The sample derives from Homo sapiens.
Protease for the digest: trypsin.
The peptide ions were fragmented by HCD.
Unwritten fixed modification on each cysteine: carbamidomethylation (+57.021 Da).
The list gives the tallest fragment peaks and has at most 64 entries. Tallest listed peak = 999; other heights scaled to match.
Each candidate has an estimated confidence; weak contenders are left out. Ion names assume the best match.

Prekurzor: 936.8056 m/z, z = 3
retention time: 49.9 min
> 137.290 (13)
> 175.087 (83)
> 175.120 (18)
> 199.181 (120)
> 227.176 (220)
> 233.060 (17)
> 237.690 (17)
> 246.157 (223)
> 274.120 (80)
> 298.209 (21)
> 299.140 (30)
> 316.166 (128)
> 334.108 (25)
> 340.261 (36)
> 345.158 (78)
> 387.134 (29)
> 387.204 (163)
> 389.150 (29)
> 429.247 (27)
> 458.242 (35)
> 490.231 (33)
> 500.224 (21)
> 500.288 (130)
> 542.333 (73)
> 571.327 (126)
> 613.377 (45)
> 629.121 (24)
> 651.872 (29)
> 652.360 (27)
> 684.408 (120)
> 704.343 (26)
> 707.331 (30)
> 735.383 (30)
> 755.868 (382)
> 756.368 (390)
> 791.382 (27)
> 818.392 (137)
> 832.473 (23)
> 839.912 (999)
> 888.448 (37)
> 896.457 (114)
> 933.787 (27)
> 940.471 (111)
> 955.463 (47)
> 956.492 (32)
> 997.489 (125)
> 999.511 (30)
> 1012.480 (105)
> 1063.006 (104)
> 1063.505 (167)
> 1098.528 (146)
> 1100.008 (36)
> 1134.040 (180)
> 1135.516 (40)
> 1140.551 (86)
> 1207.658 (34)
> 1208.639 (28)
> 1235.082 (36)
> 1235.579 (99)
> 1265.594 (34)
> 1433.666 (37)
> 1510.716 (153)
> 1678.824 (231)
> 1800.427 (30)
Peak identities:
- y1, 175.120
- a2, 199.181
- b2, 227.176
- y2, 246.157
- W(+15.99)A internal, 274.120
- IW(+15.99) internal, 316.166
- MDS internal, 334.108
- b3, 340.261
- W(+15.99)AA internal, 345.158
- IW(+15.99)A internal, 387.204
- AAMD internal, 389.150
- IW(+15.99)AA internal, 458.242
- y4, 490.231
- IIW(+15.99)A internal, 500.288
- b4, 542.333
- b5, 613.377
- b6, 684.408
- y13^2, 707.331
- y14^2, 755.868
- y14^2 M+1, 756.368
- y15^2, 791.382
- y7, 818.392
- y16^2, 839.912
- y17^2, 896.457
- y8, 955.463
- y19^2, 997.489
- b9-H2O, 999.511
- y9, 1012.480
- y20^2, 1063.006
- y20^2 M+1, 1063.505
- y21^2, 1098.528
- y22^2, 1134.040
- y10, 1140.551
- y23^2, 1235.082
- y23^2 M+1, 1235.579
- y14, 1510.716
- y16, 1678.824
Hits:
1. LIIW(+15.99)AAMDSIPAPSSVQGHNLTEDAR, very high
Chemical formula: C122H194N34O40S
Monoisotopic mass: 2807.3912 Da
Error: +1.3 ppm
Neutral mass: 2807.395 Da
Order not shown by the fragments: D8-S9, S14-V16, N20-T22, E23-D24